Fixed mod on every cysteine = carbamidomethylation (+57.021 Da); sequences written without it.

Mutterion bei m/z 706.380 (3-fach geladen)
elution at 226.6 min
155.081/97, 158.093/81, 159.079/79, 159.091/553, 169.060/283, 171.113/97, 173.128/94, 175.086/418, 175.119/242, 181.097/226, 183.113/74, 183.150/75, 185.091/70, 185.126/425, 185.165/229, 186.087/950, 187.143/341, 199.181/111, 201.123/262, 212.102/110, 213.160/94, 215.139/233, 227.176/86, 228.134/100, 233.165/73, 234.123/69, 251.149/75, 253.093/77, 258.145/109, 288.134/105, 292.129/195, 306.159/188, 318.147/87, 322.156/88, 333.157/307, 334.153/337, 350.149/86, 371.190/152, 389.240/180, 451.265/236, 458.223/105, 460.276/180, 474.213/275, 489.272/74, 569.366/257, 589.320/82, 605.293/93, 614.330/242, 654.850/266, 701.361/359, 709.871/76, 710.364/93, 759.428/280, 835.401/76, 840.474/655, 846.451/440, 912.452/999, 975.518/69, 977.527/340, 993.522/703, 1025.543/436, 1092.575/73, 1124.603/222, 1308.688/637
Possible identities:
#1 TIVHYSPNLVFSGIEAIQ[+0.9840]K (confidence 0.99)
PTMs: deamidation on Q18
Formula: C98H153N23O29
Share of listed intensity explained: 37%
Protein's organism: Homo sapiens
Order taken from the database: T1-I2, V3-H4, P7-N8, G13-I14, I17-K19
Peak labels: y3 at 389.240, y4 at 460.276, y5 at 589.320, y7 at 759.428, y8 at 846.451, y9 at 993.522, b2 at 215.139, b4 at 451.265, b5 at 614.330, b6 at 701.361, b8 at 912.452, b9 at 1025.543, b10 at 1124.603, y2-H2O at 258.145, y9-H2O at 975.518, a2 at 187.143, FSG internal at 292.129, GIEA internal at 371.190

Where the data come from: The sample was taken from Homo sapiens. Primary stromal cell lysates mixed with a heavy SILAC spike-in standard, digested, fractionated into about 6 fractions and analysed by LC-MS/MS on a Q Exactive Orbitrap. The proteins were cleaved with trypsin. The fragmentation method was HCD.